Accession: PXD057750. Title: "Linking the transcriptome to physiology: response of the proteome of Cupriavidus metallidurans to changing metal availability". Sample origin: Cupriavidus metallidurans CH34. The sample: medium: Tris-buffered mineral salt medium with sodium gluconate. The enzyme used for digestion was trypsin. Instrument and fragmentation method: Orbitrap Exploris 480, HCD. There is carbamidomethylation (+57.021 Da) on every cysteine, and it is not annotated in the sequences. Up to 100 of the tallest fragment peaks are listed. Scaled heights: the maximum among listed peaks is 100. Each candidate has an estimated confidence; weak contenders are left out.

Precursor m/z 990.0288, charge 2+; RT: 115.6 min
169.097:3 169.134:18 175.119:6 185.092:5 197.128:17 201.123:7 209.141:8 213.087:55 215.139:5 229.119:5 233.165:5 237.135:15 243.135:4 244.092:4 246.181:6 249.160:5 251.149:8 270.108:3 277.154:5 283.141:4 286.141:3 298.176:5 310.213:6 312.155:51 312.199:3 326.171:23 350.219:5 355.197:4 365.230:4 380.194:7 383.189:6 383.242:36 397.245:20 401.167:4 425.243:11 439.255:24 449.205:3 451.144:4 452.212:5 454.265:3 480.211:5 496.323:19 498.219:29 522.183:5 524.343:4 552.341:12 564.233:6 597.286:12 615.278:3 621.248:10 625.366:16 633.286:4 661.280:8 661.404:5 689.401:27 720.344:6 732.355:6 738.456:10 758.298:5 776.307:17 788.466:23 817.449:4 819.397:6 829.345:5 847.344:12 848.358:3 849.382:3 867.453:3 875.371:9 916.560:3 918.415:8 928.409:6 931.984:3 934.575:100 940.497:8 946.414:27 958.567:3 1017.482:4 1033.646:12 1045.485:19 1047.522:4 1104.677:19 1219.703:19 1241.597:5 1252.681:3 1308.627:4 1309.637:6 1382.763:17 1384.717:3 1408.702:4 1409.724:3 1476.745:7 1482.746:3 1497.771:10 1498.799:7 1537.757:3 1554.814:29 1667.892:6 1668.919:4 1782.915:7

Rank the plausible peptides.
{"VPDIGDYDAVPVIEIHVK": "high"}

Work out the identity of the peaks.
169.134 (a2); 185.092 (int(PD-CO)); 197.128 (b2); 201.123 (int(DI-CO)); 209.141 (int(HV-CO)); 213.087 (int(PD)); 215.139 (int(IE-CO)); 229.119 (int(DI)); 237.135 (int(HV)); 243.135 (int(IE)); 246.181 (y2); 251.149 (int(IH)); 286.141 (int(DIG)); 310.213 (int(PVI)); 312.155 (b3); 326.171 (int(PDI)); 350.219 (int(IHV)); 365.230 (y3-H2O); 380.194 (int(EIH)); 383.242 (y3); 397.245 (a4); 401.167 (int(DIGD)); 425.243 (b4); 439.255 (int(PVIE)); 449.205 (int(IGDY)); 451.144 (int(GDYD)); 496.323 (y4); 498.219 (int(PDIGD)); 552.341 (int(PVIEI)); 597.286 (b6); 625.366 (y5); 661.280 (int(PDIGDY)); 689.401 (int(PVIEIH)); 738.456 (y6); 867.453 (b16++); 875.371 (b8); 916.560 (y8-H2O); 918.415 (a9); 928.409 (b9-H2O); 931.984 (y17-NH3++); 934.575 (y8); 940.497 (y17++); 946.414 (b9); 1017.482 (a10); 1033.646 (y9); 1045.485 (b10); 1104.677 (y10); 1219.703 (y11); 1241.597 (b12); 1382.763 (y12); 1497.771 (y13); 1554.814 (y14); 1667.892 (y15); 1782.915 (y16)

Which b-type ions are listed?
b2, b3, b4, b6, b8, b9, b10, b12 and b16.

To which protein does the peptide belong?
Acetyltransferase component of pyruvate dehydrogenase complex (aceF, Q1LP43), residues 129 to 146.

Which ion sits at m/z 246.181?
m/z 246.181 represents y2, namely the last 2 residues (VK), charge 1+.